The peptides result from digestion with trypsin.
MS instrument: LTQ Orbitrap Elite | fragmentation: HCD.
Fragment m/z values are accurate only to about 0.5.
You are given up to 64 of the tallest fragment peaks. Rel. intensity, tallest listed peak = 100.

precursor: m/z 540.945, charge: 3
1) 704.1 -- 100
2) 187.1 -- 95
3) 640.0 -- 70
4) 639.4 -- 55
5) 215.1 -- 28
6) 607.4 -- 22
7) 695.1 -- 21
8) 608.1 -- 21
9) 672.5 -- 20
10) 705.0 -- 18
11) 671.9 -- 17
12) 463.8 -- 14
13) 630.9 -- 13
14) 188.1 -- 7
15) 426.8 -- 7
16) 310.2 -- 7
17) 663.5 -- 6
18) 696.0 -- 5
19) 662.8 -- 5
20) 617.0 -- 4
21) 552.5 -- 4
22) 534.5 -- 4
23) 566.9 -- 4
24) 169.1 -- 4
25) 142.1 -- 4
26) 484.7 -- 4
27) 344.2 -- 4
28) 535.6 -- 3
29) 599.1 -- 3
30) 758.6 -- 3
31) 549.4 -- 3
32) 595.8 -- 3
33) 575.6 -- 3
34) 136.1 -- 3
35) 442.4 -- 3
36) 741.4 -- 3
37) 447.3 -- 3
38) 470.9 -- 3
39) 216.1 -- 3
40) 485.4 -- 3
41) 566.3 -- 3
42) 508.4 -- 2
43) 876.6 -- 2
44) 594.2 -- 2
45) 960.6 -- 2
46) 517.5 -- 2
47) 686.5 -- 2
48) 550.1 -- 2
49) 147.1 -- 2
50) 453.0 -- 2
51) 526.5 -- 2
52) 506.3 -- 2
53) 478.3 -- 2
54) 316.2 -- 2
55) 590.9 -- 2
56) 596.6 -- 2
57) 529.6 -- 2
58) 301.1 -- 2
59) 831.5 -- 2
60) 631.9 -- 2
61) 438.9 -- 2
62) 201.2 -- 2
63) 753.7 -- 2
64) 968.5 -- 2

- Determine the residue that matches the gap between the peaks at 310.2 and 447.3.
  Taking the difference yields 137.1, in agreement with histidine (H), residue mass 137.1.

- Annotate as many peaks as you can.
  - 147.1: y1 +K
- 310.2: y2 +Y
- 447.3: y3 +H
- 594.2: y4 +M[Oxidation]
- 741.4: y5 +F
- 534.5: y8++ +RVA
- 639.4: y10++ +PI
- 704.1: y11++ +E
- 215.1: b2 +DV
- 344.2: b3 +E
- 695.1: y11-H2O++
- 463.8: y11-H2O+++
- 187.1: a2
- 136.1: imm Y

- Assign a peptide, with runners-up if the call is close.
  {"DVEPIRVAFM[Oxidation]HYK": 0.98}